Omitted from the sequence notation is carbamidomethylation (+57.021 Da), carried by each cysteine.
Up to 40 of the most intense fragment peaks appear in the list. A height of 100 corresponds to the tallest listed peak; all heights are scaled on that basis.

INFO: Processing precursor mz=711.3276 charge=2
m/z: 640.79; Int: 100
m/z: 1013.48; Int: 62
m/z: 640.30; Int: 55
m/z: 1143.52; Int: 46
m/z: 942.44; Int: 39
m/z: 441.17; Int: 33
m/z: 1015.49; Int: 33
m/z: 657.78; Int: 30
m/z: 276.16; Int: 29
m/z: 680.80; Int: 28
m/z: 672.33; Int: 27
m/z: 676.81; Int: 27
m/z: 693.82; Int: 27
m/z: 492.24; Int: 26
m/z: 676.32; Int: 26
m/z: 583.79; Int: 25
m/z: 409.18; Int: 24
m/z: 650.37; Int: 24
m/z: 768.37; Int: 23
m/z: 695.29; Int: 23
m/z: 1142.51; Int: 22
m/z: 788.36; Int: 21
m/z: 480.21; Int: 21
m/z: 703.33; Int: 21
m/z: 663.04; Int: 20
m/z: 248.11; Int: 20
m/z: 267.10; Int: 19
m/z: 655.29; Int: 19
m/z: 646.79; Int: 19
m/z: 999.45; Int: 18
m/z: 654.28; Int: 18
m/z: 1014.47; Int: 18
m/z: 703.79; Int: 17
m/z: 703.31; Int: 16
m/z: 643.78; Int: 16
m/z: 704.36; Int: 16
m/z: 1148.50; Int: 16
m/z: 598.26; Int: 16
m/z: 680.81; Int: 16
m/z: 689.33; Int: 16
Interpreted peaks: y2 at 276.16, b4 at 409.18, b5 at 480.21, y4 at 492.24, y11++ at 640.30, b7 at 654.28, y5 at 655.29, y6 at 768.37, y8 at 942.44, b10-H2O at 999.45, y9 at 1013.48, y10 at 1142.51
Likeliest peptide: AAHEASSLYSEEK
ID confidence: 99%
Mods: none
Formula: C60H92N16O24
Calculated mass: 1420.6470 Da
Mass error: -4.5 ppm
Intensity explained: 33%
Cleavages seen: 8 of 12
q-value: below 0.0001
Observed mass: 1420.641 Da
Stretches of unproven order: S10-E11, E12-K13

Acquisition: This sample is of Homo sapiens origin. The sample: material: esophagogastric junction tissue. Proteins were cut into peptides with trypsin. Measurements were performed with autoflex as the instrument.